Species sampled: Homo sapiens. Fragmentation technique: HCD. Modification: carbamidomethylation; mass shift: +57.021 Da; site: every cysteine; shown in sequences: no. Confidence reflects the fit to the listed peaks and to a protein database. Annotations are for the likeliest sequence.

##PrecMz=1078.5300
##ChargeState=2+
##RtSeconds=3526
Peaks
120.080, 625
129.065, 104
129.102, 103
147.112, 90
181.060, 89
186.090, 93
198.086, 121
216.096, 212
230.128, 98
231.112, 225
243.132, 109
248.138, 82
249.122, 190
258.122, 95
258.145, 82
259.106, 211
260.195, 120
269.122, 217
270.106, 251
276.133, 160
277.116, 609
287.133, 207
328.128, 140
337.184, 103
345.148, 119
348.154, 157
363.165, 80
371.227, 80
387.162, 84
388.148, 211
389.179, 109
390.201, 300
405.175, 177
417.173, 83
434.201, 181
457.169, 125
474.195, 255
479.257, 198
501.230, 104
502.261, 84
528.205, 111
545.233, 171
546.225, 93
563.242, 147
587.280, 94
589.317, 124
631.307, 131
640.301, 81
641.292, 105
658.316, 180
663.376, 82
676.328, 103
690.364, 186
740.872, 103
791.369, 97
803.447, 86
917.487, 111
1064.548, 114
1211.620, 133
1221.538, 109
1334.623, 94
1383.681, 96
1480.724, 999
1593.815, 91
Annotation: {"immonium F": 120.080, "y1-H2O": 129.102, "y1": 147.112, "SQ-H2O internal": 198.086, "SQ internal": 216.096, "EL internal": 243.132, "QF-CO internal": 248.138, "FE-CO internal": 249.122, "FE-H2O internal": 259.106, "y2": 260.195, "b3-H2O": 269.122, "b3-NH3": 270.106, "QF internal": 276.133, "FE internal": 277.116, "b3": 287.133, "SQF internal": 363.165, "y3-H2O": 371.227, "QFE-H2O internal": 387.162, "FEL internal": 390.201, "QFE internal": 405.175, "b4-NH3": 417.173, "b4": 434.201, "b5-H2O": 545.233, "b5": 563.242, "y5": 589.317, "b6-H2O": 658.316, "b6": 676.328, "y6": 690.364, "y13^2+": 740.872, "y7": 803.447, "y8": 917.487, "y9": 1064.548, "y10": 1211.620, "b11-H2O": 1221.538, "y12": 1383.681, "y13": 1480.724, "y14": 1593.815}
First choice: ASQFELPGDFFNLTAEEIK
Posterior probability: 90%
Chemical formula: C99H146N22O32 | Error: -0.9 ppm | Share of listed intensity explained: 68% | Measured neutral mass: 2155.045 Da